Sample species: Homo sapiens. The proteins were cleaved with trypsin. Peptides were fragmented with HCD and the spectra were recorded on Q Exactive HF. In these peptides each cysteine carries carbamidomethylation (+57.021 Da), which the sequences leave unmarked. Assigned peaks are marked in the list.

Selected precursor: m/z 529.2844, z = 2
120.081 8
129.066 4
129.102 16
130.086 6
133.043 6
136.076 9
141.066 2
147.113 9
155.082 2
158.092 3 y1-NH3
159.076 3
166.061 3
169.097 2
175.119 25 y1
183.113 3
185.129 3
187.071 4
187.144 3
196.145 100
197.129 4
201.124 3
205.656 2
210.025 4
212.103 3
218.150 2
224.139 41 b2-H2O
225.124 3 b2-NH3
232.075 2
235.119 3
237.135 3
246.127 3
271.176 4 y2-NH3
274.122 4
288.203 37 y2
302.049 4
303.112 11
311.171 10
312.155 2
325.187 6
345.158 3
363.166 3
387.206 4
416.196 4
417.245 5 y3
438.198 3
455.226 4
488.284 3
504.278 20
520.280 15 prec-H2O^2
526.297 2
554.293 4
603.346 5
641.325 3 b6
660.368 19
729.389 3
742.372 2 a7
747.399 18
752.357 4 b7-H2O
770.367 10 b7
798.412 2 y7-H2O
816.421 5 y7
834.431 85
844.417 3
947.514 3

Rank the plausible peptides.
LQAAQEELR (probable, 90%)

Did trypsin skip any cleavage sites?
None.

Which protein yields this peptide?
Rootletin (CROCC, Q5TZA2), residues 629 to 637; the same sequence is also encoded elsewhere (other genes: 1).

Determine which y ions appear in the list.
y1, y2, y3 and y7.

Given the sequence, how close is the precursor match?
The calculated m/z comes out at 529.2855, for an error of -2.0 ppm.